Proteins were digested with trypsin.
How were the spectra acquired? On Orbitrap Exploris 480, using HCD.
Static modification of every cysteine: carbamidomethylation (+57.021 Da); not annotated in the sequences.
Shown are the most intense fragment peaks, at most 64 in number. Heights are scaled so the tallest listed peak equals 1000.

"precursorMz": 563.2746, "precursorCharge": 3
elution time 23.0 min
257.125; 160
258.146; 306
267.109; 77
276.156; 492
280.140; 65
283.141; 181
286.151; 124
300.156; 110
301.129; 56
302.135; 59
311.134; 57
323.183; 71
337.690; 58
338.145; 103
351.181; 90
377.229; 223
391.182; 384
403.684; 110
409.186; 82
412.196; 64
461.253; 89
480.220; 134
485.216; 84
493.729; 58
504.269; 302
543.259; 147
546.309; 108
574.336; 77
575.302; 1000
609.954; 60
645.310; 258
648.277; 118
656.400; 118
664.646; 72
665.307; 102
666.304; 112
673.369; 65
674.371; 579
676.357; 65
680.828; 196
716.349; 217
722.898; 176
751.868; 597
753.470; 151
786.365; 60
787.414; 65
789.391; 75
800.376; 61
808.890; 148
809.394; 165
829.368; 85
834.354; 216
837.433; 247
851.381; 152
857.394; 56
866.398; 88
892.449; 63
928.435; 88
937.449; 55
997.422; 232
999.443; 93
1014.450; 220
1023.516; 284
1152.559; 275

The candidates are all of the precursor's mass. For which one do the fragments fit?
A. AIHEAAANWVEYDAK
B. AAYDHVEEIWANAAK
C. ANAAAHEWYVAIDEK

The answer is C. Matched fragment ions of the b and y series: 1 for A, 1 for B and 18 for C.

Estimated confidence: 99%
Assignments: y5+ at 575.302, y13++ at 751.868, y6+ at 674.371, y2+ at 276.156, y3+ at 391.182, y2-H2O+ at 258.146, y4+ at 504.269, y8+ at 1023.516, y9+ at 1152.559, y10++ at 645.310, y7+ at 837.433, b9-NH3+ at 997.422, b9+ at 1014.450, y12++ at 716.349, b8-NH3+ at 834.354, y11++ at 680.828, y14++ M+1 at 809.394, b3+ at 257.125, b8+ at 851.381, y14++ at 808.890, b7-NH3+ at 648.277, int. AID at 300.156, int. AHE at 338.145, b7+ at 665.307, int. AAAH at 351.181, int. AAHE at 409.186, int. HE at 267.109, int. AAH at 280.140, y14-NH3++ at 800.376, y6++ at 337.690, b4-NH3+ at 311.134